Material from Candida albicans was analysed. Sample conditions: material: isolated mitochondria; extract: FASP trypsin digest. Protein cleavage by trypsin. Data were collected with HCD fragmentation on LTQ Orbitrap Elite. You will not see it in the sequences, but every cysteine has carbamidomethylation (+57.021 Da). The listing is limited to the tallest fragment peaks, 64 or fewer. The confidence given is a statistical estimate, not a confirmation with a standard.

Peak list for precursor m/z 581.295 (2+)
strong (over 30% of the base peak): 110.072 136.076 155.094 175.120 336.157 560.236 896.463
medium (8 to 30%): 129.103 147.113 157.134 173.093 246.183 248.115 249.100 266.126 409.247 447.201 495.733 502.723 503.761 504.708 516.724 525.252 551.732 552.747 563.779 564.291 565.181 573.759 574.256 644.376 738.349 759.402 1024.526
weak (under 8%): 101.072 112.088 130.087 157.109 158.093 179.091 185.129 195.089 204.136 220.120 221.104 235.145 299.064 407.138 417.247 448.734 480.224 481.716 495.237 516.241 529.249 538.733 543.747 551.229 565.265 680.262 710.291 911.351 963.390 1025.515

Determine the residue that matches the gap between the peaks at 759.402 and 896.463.
Between the peaks lies a gap of 137.061, matching histidine (H), for which the residue mass is 137.059.

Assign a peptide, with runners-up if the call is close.
HQHDNLIER (prob. 0.99)

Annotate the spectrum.
imm. Q: 101.072
imm. H: 110.072
imm. R-NH3: 112.088
y1-H2O: 157.109
y1-NH3: 158.093
y1: 175.120
b2-H2O: 248.115
b2-NH3: 249.100
b2: 266.126
y3: 417.247
y7 2+: 448.734
internal HDNL: 480.224
y8-H2O 2+: 503.761
y5: 644.376
y6: 759.402
y7: 896.463
y8: 1024.526

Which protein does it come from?
Cargo-transport protein YPP1 (YPP1, A0A1D8PL54), residues 882 to 890.

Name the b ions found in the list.
b2.

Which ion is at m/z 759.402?
m/z 759.402 is labelled y6, which refers to the last 6 residues (DNLIER), charge 1+.

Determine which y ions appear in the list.
y1, y3, y5, y6, y7 and y8.